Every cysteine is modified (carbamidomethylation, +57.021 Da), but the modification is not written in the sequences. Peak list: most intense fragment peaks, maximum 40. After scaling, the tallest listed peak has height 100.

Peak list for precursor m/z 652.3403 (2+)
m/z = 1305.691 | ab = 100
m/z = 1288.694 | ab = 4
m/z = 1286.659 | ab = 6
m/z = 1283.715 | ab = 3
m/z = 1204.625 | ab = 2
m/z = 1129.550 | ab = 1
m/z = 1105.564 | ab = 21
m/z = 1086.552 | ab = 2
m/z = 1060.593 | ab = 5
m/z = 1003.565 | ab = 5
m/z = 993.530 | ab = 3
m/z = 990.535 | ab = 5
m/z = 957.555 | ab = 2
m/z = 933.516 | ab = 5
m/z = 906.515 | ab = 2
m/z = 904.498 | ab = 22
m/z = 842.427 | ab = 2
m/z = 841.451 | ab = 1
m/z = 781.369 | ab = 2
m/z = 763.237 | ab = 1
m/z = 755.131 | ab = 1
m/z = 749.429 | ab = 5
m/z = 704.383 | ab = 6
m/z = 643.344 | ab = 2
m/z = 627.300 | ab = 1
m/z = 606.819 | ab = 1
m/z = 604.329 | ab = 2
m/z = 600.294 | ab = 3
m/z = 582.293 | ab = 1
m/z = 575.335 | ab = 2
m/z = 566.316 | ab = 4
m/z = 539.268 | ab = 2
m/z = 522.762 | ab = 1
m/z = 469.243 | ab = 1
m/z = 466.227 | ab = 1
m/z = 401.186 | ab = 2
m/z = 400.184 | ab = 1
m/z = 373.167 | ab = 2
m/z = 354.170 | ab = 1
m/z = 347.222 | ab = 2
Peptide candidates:
  GDAGVK[Lactyl]ELDSLK (0.90)
Modified residues: lactylation on K6
Molecular formula: C55H94N14O22
Calculated mass: 1302.6667 Da
Intensity explained: 21%
From protein: D-beta-hydroxybutyrate dehydrogenase, mitochondrial (Bdh1, Q80XN0)
Residues: 92-103
Residues the ladder does not order: G1-D2, D9-K12
Ions assigned:
  904.50 y7
  704.38 y6
  1003.57 y8
  1060.59 y9
  566.32 y10++
  600.29 b6
  842.43 b8
  575.34 y5
  582.29 b6-H2O
  400.18 b5

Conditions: The sample under study is from Mus musculus. Recorded for this sample: material: kidney. Enzyme: trypsin. Data acquired on timsTOF Pro. Fragments with a clear isotope pattern were recalculated as singly charged ions.